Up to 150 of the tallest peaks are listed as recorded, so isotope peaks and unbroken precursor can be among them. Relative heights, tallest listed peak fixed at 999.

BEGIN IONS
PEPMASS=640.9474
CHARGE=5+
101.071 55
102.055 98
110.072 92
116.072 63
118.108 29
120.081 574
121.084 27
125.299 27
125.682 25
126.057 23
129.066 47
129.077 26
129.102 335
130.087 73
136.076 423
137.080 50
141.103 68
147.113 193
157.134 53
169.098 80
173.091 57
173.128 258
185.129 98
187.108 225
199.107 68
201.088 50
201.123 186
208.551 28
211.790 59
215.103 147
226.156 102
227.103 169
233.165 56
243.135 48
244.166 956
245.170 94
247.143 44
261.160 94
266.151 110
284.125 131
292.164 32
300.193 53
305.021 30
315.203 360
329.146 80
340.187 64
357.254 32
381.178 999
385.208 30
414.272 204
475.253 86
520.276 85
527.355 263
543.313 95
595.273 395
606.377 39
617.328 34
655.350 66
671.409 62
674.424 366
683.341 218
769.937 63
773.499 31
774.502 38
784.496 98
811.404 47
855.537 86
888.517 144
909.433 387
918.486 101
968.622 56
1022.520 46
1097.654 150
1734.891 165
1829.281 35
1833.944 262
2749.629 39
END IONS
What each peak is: y1 +K at 147.113; y2 +P at 244.166; y3 +A at 315.203; y4 +V at 414.272; y5 +L at 527.355; y6 +F at 674.424; y7 +V at 773.499; y8 +D at 888.517; b2 +SL at 201.123; b3 +V at 300.193; b6 +FAH at 655.350; b14^2+ at 811.404; b15 +I at 1734.891; b16 +V at 1833.944; y1-18 at 129.102; y1-17 at 130.087; y2-18 at 226.156; a2 at 173.128; internal PA-28 at 141.103; internal PA at 169.098; internal DV-28 at 187.108; internal DV at 215.103; internal FL-28 at 233.165; internal VF at 247.143; internal FL at 261.160; internal PPA at 266.151; internal PAD at 284.125; internal PPAD at 381.178; internal DVFL at 475.253; internal PPADVD at 595.273; imm Q at 101.071; imm H at 110.072; imm F at 120.081; imm F isotope at 121.084; y2 isotope at 245.170
Peptide call: SLVFAHGFNVHFHQIVPPADVDVFLVAPK, almost certain, 99%
Calculated monoisotopic mass: 3199.6971 Da
Precursor mass error: +1.1 ppm
Matched intensity: 69%
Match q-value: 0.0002

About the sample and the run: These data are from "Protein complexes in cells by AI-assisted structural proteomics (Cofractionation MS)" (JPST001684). The sample was sourced from Bacillus subtilis subsp. subtilis str. 168. Sample details: strain: 168. The digesting enzyme was trypsin. Instrument for these spectra: Q Exactive.